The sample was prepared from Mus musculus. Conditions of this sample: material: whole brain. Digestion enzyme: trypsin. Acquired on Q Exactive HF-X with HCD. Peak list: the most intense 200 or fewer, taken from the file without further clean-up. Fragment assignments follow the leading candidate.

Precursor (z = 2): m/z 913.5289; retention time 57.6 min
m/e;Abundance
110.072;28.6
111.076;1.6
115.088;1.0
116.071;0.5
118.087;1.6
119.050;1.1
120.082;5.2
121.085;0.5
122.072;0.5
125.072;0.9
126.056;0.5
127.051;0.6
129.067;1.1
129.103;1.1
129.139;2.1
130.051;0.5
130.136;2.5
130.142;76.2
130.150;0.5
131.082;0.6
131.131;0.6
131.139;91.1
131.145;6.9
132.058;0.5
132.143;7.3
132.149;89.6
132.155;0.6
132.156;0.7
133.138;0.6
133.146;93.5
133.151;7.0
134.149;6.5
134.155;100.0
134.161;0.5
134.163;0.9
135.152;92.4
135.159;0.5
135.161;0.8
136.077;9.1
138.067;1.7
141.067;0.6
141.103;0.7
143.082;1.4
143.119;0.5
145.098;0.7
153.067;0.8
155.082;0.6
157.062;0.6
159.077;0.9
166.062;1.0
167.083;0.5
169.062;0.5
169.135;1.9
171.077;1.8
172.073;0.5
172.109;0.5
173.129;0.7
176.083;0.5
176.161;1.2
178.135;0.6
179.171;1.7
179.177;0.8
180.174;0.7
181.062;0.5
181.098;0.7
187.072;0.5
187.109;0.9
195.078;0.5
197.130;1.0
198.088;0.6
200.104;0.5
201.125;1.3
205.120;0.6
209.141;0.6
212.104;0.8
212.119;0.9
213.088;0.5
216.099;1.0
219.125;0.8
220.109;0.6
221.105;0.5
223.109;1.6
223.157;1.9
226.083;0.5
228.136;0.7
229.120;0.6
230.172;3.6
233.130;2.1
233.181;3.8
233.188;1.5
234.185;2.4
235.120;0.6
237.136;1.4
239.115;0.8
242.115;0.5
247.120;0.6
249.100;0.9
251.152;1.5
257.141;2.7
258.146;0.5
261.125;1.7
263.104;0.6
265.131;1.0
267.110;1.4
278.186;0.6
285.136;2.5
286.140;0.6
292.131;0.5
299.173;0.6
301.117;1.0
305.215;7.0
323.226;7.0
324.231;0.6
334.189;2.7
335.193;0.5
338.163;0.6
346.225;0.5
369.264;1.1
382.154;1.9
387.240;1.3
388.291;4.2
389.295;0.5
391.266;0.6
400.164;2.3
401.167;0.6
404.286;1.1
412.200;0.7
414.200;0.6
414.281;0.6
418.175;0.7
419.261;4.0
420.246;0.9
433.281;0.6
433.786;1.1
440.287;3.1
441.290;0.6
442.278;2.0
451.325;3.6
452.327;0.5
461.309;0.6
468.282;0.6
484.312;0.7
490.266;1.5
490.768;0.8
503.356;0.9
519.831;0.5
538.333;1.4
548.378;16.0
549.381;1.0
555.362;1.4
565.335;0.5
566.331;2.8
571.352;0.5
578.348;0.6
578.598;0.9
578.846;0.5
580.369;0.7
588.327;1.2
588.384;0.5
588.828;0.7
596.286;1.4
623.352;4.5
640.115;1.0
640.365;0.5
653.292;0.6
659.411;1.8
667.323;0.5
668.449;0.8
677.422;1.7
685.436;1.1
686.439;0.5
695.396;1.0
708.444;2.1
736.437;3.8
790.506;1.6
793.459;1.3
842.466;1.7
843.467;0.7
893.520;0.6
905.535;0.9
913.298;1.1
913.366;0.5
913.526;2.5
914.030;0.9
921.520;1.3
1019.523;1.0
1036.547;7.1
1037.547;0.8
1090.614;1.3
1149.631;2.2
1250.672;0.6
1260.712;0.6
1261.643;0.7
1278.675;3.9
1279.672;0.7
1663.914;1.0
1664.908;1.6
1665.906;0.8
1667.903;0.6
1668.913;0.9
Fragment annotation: {"451.325": "y1", "548.378": "y2", "677.422": "y3", "790.506": "y4", "905.535": "y5", "1090.614": "y7", "1260.712": "y9", "419.261": "b1", "566.331": "b2", "623.352": "b3", "736.437": "b4", "793.459": "b5", "921.520": "b6", "1036.547": "b7", "1149.631": "b8", "1278.675": "b9", "659.411": "y3-H2O", "695.396": "y10-H2O²⁺", "1019.523": "b7-NH3", "1261.643": "b9-NH3", "391.266": "a1", "538.333": "a2", "708.444": "a4", "893.520": "a6", "913.526": "prec²⁺", "228.136": "int(GIG)", "299.173": "int(IGQ)", "301.117": "int(GQD)", "414.200": "int(IGQD)", "120.082": "F immonium", "305.215": "intact tag", "129.139": "reporter", "130.136": "reporter", "130.142": "reporter", "131.131": "reporter", "131.139": "reporter", "131.145": "reporter", "132.143": "reporter", "132.149": "reporter", "132.155": "reporter", "133.138": "reporter", "133.146": "reporter", "133.151": "reporter", "134.149": "reporter", "134.155": "reporter", "135.152": "reporter", "135.159": "reporter", "135.161": "reporter", "121.085": "F immonium 13C", "452.327": "y1 13C", "549.381": "y2 13C", "914.030": "prec²⁺ 13C", "1037.547": "b7 13C", "1279.672": "b9 13C"}
Suggested sequence: [+304.2071]-NFGIGQDIQ[+0.9840]PK[+304.2071] (prob. 0.99)
Modifications: a TMTpro tag on the N-terminus, deamidation on Q9 and a TMTpro tag on K11 | Cleavages seen: 10 of 10 | Source protein: Large ribosomal subunit protein eL8 (Rpl7a, P12970) | Species: Mus musculus | Neutral mass: 1825.043 Da | Order not fixed by the main ion series: none